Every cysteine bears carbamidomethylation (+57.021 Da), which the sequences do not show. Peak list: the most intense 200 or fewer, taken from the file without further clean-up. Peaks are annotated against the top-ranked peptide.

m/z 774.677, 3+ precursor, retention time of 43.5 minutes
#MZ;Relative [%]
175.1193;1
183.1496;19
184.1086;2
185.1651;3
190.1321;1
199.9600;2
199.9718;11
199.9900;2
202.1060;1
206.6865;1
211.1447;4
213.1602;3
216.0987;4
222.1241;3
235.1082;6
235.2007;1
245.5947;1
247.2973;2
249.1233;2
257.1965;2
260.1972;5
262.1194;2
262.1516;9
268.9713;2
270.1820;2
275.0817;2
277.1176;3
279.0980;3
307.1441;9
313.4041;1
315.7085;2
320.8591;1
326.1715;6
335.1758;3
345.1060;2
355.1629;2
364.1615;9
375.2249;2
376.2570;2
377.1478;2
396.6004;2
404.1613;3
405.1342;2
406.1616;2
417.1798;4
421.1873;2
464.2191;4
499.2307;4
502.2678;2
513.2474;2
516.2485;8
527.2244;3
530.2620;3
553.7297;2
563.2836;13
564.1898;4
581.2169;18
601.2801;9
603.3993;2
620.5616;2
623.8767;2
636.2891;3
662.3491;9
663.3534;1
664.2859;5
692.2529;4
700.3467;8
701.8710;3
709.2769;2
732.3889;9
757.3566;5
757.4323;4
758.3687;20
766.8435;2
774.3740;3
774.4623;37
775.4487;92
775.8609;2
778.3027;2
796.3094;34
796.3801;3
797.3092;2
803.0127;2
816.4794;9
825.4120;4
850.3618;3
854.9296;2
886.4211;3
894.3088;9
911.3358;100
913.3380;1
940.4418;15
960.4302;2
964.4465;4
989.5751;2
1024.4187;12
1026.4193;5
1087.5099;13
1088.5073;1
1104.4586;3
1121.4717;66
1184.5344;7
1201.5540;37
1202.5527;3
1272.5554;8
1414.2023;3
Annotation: y7 = 911.3358, y9 = 1121.4717, b9 = 1201.5540, y6 = 796.3094, internal PI-CO = 183.1496, y4 = 581.2169, b7 = 940.4418, b8 = 1087.5099, y8 = 1024.4187, b5 = 662.3491, b9^2 = 601.2801, y2 = 307.1441, y7-NH3 = 894.3088, b9-NH3 = 1184.5344, internal PID = 326.1715, y5-NH3 = 692.2529, b6 = 825.4120, internal PI = 211.1447, internal SQ = 216.0987, y4-NH3 = 564.1898, b9 iso1 = 1202.5527, y3-NH3 = 404.1613, internal YD = 279.0980, internal EF = 277.1176, y6 iso1 = 797.3092, y6-H2O = 778.3027, y3 = 421.1873, internal FN = 262.1194, internal CN = 275.0817, internal DFN = 377.1478, y5 = 709.2769, internal EF-CO = 249.1233, internal EFE = 406.1616, b2 = 257.1965, b5 iso1 = 663.3534, b8 iso1 = 1088.5073
Peptide call: KKEFEYDFNPIDSQCNCK (confidence 0.99)
Formula: C100H148N26O34S2; Bond coverage: 13 of 17; Source protein: Queuine tRNA-ribosyltransferase (tgt, A0A0B7GVY5); Protein positions: 296-313; Precursor neutral mass: 2321.009 Da; Order not shown by the fragments: E3-E5, C17-K18

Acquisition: Digestion: trypsin. What were the spectra measured on? Q Exactive.